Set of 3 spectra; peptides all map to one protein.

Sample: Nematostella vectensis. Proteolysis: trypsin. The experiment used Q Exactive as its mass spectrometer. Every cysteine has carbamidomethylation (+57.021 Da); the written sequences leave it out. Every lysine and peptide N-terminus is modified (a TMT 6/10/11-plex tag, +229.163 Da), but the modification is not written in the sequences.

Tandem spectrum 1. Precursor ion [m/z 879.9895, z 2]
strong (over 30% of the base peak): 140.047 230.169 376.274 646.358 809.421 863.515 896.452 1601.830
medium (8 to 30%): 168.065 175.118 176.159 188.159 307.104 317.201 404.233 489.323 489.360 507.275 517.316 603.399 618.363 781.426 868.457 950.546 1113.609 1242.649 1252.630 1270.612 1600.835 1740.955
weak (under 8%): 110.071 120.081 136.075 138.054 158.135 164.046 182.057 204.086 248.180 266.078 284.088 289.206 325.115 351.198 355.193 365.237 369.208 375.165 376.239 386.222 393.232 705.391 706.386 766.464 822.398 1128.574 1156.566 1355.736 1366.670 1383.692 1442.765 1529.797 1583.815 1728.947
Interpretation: SSIEYSPYNLK (prob. 0.99)
Fragment matches: 136.08 -> imm(Y), 230.17 -> whole tag, 289.21 -> a1, 317.20 -> b1, 375.17 -> internal-PYN, 376.24 -> a2, 376.27 -> y1, 386.22 -> b2-H2O, 404.23 -> b2, 489.32 -> a3, 489.36 -> y2, 517.32 -> b3, 603.40 -> y3, 618.36 -> a4, 646.36 -> b4, 766.46 -> y4, 781.43 -> a5, 809.42 -> b5, 863.52 -> y5, 868.46 -> a6, 896.45 -> b6, 950.55 -> y6, 1113.61 -> y7, 1128.57 -> a8, 1156.57 -> b8, 1242.65 -> y8, 1270.61 -> b9, 1355.74 -> y9, 1366.67 -> b10-NH3, 1383.69 -> b10, 1442.77 -> y10

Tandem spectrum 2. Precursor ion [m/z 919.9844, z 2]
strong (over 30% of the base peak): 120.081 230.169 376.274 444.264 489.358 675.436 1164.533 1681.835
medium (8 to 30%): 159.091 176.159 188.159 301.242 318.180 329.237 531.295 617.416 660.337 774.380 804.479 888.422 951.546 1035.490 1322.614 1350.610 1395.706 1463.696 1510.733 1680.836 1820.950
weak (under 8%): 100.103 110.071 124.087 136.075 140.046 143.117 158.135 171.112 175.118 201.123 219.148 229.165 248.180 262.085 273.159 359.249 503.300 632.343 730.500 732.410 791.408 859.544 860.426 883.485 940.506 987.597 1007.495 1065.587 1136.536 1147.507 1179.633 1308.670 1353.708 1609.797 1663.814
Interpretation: VDSENNFEWIK (prob. 0.99)
Fragment matches: 120.08 -> imm(F), 159.09 -> imm(W), 230.17 -> whole tag, 301.24 -> a1, 329.24 -> b1, 359.25 -> y1-NH3, 376.27 -> y1, 444.26 -> b2, 489.36 -> y2, 503.30 -> a3, 531.30 -> b3, 632.34 -> a4, 660.34 -> b4, 675.44 -> y3, 774.38 -> b5, 804.48 -> y4, 860.43 -> a6, 888.42 -> b6, 951.55 -> y5, 1007.50 -> a7, 1035.49 -> b7, 1065.59 -> y6, 1136.54 -> a8, 1147.51 -> b8-NH3, 1164.53 -> b8, 1179.63 -> y7, 1308.67 -> y8, 1322.61 -> a9, 1350.61 -> b9, 1395.71 -> y9, 1463.70 -> b10, 1510.73 -> y10

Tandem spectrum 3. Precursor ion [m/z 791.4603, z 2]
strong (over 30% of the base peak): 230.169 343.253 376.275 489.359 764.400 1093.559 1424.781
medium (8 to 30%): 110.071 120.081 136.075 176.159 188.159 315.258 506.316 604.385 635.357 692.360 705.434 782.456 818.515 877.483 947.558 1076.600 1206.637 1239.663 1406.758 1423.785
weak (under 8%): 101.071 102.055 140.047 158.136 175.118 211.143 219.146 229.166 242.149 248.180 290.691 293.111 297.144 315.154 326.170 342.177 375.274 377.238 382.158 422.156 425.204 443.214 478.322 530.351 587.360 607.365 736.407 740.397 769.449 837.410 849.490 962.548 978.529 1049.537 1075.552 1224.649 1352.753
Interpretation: LYEELTDLK (prob. 0.99)
Fragment matches: 102.06 -> imm(E), 136.08 -> imm(Y), 230.17 -> whole tag, 293.11 -> internal-YE, 315.26 -> a1, 343.25 -> b1, 376.28 -> y1, 422.16 -> internal-YEE, 478.32 -> a2, 489.36 -> y2, 506.32 -> b2, 587.36 -> y3-NH3, 604.39 -> y3, 607.37 -> a3, 635.36 -> b3, 705.43 -> y4, 736.41 -> a4, 764.40 -> b4, 782.46 -> prec-H2O^2+, 818.52 -> y5, 849.49 -> a5, 877.48 -> b5, 947.56 -> y6, 978.53 -> b6, 1075.55 -> b7-H2O, 1076.60 -> y7, 1093.56 -> b7, 1206.64 -> b8, 1239.66 -> y8

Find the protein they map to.
AAA+ ATPase domain-containing protein (NEMVEDRAFT_v1g175144, A7SWW2).